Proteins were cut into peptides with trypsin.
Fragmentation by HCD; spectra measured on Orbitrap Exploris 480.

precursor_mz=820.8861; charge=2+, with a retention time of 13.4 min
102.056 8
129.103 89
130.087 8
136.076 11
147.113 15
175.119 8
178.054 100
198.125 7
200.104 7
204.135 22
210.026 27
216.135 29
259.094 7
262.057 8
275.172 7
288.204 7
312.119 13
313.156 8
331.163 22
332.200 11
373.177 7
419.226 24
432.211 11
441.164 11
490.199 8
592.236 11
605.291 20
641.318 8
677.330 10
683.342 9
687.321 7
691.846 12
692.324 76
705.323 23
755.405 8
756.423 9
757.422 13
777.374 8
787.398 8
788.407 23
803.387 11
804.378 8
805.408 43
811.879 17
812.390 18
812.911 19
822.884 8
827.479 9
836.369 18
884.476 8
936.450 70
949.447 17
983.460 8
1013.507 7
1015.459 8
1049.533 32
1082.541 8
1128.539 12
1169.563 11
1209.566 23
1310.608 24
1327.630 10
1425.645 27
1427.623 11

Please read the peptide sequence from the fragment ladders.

Precursor m/z = 820.8861, charge = 2+, neutral mass = 1639.758 Da.

y series read C-terminus first; origin at water plus a proton (19.018):
y1 147.113: +128.095 = K
y2 204.135: +57.022 = G
y3 275.172: +71.037 = A
y5 419.226: +144.054 = possibly G + S (order not shown)
y(n) 605.291: +186.065 = possibly W, or A + D, or E + G (order not shown)
y(n) 692.324: +87.033 = S
y(n) 805.408: +113.084 = L/I
y(n) 936.450: +131.042 = M
y(n) 1049.533: +113.083 = L/I
y(n) 1209.566: +160.033 = C(+57.02)
y(n) 1310.608: +101.042 = T
y(n) 1425.645: +115.037 = D
From the last y ion to the intact peptide (MH+): 215.12 = possibly K + S (order not shown)

b series, N-terminal residue first, counted from a proton (1.007):
b2 216.135: +215.128 = possibly K + S (order not shown)
b3 331.163: +115.028 = D
b4 432.211: +101.048 = T
b5 592.236: +160.025 = C(+57.02)
b6 705.323: +113.087 = L/I
b7 836.369: +131.046 = M
b8 949.447: +113.078 = L/I

Result: [gap 215.128]DTC[Carbamidomethyl]LMLS[gap 186.065][gap 144.054]AGK, incomplete where a mass is shown. L stands for leucine or isoleucine, which have the same mass.

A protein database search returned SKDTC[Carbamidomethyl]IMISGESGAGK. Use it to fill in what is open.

SK accounts for the 215.128 gap (calc. 215.127).
GE accounts for the 186.065 gap (calc. 186.064).
SG accounts for the 144.054 gap (calc. 144.053).
Whole peptide: calculated 1639.755 Da, measured 1639.758.

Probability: 0.99
Labelled peaks: 102.056 [imm. E], 129.103 [y1-18], 130.087 [y1-17], 147.113 [y1], 198.125 [b2-18], 204.135 [y2], 216.135 [b2], 275.172 [y3], 313.156 [b3-18], 331.163 [b3], 419.226 [y5], 432.211 [b4], 490.199 [int. DTC[Carbamidomethyl]I], 592.236 [b5], 605.291 [y7], 677.330 [a6], 687.321 [b6-18], 692.324 [y8], 705.323 [b6], 777.374 [y15^2], 787.398 [y9-18], 805.408 [y9], 811.879 [precursor-18^2], 836.369 [b7], 936.450 [y10], 949.447 [b8], 1049.533 [y11], 1209.566 [y12], 1310.608 [y13], 1425.645 [y14]